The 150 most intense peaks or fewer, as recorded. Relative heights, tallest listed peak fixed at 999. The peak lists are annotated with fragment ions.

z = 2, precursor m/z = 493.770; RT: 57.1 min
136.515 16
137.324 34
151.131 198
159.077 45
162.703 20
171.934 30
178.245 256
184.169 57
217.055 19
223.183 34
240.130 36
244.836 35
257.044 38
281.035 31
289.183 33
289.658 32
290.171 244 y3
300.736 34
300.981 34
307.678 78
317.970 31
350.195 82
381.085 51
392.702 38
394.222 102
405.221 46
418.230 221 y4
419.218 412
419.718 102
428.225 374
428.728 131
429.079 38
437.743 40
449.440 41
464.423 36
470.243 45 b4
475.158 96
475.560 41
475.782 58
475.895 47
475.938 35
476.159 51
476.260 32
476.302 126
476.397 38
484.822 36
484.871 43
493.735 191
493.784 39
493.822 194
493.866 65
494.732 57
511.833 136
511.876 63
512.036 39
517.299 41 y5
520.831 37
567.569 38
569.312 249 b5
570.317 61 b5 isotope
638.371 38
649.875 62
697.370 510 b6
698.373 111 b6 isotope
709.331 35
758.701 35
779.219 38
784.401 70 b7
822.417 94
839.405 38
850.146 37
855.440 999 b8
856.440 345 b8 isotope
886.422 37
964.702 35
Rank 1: LPMQVQSAL
Probability correct: 0.99
Modifications: none
Elemental formula: C43H75N11O13S
Theoretical neutral mass: 985.5267 Da
Explained intensity: 39%
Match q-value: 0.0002
From protein: Thymocyte selection-associated high mobility group box protein TOX (TOX, O94900)
Taxon: Homo sapiens

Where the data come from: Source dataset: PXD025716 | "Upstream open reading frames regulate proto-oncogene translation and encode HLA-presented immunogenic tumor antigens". The biological source of the sample is Homo sapiens. Sample conditions: material: CD34-enriched hematopoietic progenitor cells from mobilized blood; clinical group: benign (no hematological malignancy); extract: HLA class I peptides (W6/32 immunoaffinity); method: nano-LC-MS/MS, Orbitrap Fusion Lumos, CID, positive. Digestion: none; peptides measured without protease treatment. Fragmentation was carried out by CID.